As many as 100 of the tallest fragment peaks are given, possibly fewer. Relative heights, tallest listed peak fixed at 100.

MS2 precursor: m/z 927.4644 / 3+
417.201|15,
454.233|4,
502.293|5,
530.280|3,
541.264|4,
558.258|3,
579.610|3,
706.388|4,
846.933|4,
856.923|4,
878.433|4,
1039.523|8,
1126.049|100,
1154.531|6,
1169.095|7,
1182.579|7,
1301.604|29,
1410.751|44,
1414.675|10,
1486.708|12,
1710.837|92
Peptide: LSTDIPLNESPQALFDEYLEDKSR - highly likely
Modifications: none
Calculated monoisotopic mass: 2779.3552 Da
Precursor error: +5.8 ppm
Bonds covered: 7 of 23
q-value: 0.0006
Order taken from the database: L1-D4, P6-S10, P11-A13, E17-R24
Peak assignments: y19++ 1126.05, y14 1710.84, y10 1301.60, b4 417.20, y11 1414.68, y8 1039.52, y20++ 1182.58, y9 1154.53, internal PLNES 541.26, internal PLNE 454.23, b5 530.28

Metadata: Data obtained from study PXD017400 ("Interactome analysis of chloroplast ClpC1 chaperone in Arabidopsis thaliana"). The origin of the sample is Arabidopsis thaliana. Recorded for this sample: material: rosette leaf, StrepTactin affinity eluate. Protein cleavage by trypsin. The instrument was Q Exactive.